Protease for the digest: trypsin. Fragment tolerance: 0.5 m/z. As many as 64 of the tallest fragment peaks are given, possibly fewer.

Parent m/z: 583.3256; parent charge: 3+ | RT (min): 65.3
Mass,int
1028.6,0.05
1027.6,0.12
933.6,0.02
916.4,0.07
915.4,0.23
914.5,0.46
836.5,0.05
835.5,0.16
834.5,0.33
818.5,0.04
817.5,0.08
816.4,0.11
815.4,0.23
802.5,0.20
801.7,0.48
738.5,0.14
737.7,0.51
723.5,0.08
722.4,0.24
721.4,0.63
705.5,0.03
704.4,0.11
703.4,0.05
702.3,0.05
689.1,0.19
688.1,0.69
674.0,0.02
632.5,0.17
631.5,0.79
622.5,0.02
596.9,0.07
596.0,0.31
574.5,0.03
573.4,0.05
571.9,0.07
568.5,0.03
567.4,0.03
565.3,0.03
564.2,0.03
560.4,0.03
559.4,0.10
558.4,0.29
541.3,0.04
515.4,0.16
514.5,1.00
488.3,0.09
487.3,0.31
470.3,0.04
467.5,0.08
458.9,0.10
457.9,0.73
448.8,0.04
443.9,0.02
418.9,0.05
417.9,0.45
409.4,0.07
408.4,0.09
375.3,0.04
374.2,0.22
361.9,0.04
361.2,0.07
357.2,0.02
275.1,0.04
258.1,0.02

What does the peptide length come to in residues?
It has 15 residues.

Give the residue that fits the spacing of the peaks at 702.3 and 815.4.
Subtraction gives 113.1, which matches the residue mass of leucine or isoleucine (L/I) (113.1).

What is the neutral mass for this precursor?
It comes to 1746.955 Da, via (m/z − 1.00728) × 3.

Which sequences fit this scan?
- RLDDSDLVIYAIVQK - 99%

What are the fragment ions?
y2+ (275.1), y3+ (374.2), y3+ M+1 (375.3), b7++ (408.4), y7++ (417.9), b8++ (457.9), y8++ (467.5), y4-NH3+ (470.3), y4+ (487.3), y4+ M+1 (488.3), b9++ (514.5), y5+ (558.4), y5+ M+1 (559.4), b10++ (596.0), b11++ (631.5), b12++ (688.1), b6+ (702.3), y6-H2O+ (703.4), y6-NH3+ (704.4), y6-NH3+ M+1 (705.5), y6+ (721.4), y6+ M+1 (722.4), b13++ (737.7), b14++ (801.7), b7+ (815.4), b7+ M+1 (816.4), y7+ (834.5), y7+ M+1 (835.5), b8+ (914.5), b8+ M+1 (915.4), y8+ (933.6), b9+ (1027.6), b9+ M+1 (1028.6)

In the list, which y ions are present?
y2, y3, y4, y5, y6, y7 and y8.

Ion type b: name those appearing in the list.
b6, b7, b8, b9, b10, b11, b12, b13 and b14.

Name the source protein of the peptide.
Type VII secretion protein EssB (essB, A0A7Z6WGD1, Streptococcus agalactiae), residues 335 to 349; the same sequence is also encoded elsewhere (other genes: 3).

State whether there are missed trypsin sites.
1, on the C-terminal side of R1.